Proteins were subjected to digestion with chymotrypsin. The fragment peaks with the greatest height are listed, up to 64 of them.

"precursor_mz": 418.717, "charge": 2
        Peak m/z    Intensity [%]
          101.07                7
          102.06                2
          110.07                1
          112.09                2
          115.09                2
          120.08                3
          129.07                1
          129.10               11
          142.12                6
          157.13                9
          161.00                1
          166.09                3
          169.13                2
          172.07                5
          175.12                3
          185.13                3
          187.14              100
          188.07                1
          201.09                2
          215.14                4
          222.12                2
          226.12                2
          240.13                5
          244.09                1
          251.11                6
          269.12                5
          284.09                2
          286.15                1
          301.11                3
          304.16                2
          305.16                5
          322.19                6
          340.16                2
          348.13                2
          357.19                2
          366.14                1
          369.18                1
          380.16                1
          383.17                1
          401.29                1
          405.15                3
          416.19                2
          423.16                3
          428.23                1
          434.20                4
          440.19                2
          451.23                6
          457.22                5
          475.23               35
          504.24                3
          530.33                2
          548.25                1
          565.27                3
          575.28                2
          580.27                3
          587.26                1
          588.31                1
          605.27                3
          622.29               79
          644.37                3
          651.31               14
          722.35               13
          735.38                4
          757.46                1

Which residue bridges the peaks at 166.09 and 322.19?
gap=156.10; residue=arginine (R); residue mass=156.10

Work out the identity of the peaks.
166.09 = y1, 322.19 = y2, 451.23 = y3, 565.27 = y4, 622.29 = y5, 735.38 = y6, 215.14 = b2, 305.16 = y2-NH3, 434.20 = y3-NH3, 548.25 = y4-NH3, 605.27 = y5-NH3, 369.18 = b4-NH3, 187.14 = a2, 172.07 = int GN, 244.09 = int NE, 286.15 = int ER, 301.11 = int GNE, 457.22 = int GNER, 102.06 = Imm-E, 112.09 = Imm-R-NH3, 120.08 = Imm-F

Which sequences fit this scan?
TIGNERF [confident]

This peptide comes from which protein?
Actin (act-5, O45815), residues 249 to 255.

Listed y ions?
y1, y2, y3, y4, y5 and y6.

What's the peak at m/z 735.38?
m/z 735.38 is labelled y6, which refers to the last 6 residues (IGNERF), charge 1+.